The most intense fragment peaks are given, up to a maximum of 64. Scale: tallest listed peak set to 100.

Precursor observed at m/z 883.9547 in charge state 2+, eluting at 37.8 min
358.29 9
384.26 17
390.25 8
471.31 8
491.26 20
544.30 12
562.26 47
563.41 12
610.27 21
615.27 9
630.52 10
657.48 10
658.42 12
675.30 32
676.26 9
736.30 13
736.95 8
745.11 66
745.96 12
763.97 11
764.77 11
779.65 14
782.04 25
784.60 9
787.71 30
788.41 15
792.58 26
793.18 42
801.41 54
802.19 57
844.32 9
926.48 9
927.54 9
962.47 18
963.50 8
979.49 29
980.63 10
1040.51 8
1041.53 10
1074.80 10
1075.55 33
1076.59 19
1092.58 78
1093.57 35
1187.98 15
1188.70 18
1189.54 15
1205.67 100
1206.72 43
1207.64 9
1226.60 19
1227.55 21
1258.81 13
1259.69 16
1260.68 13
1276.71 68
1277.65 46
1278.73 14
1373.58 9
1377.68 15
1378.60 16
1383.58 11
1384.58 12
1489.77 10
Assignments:
390.25: y3
491.26: y4
562.26: y5
675.30: y6
788.41: y7
979.49: b9
1092.58: b10
1205.67: b11
1276.71: b12
1377.68: b13
782.04: b15++
544.30: y5-H2O
658.42: y6-NH3
962.47: b9-NH3
1075.55: b10-NH3
1188.70: b11-NH3
1259.69: b12-NH3
563.41: y5 isotope
676.26: y6 isotope
963.50: b9-NH3 isotope
980.63: b9 isotope
1076.59: b10-NH3 isotope
1093.57: b10 isotope
1189.54: b11-NH3 isotope
1206.72: b11 isotope
1260.68: b12-NH3 isotope
1277.65: b12 isotope
1378.60: b13 isotope
Putative IDs:
1) QHVVSVEEALLATGQW (probable)
Molecular formula: C79H123N21O25
Calculated monoisotopic mass: 1765.8999 Da
Precursor mass error: -2.9 ppm
Matched intensity: 55%
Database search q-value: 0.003
From protein: Thrombospondin-1 (THBS1, P07996)
Observed mass: 1765.895 Da
Cleavage: one end was not made by the enzyme
Residues the ladder does not order: Q1-A9, G14-Q15

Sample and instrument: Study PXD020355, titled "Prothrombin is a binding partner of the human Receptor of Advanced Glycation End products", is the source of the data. The sample derives from Homo sapiens. Experimental condition: material: plasma; extract: pull-down eluate, SDS-PAGE gel band, trypsin and chymotrypsin in-gel digest; fraction: gel spot 35. Protease used: chymotrypsin. Acquired on LTQ Orbitrap with CID. The fragment scans are low resolution (about ±0.5 m/z).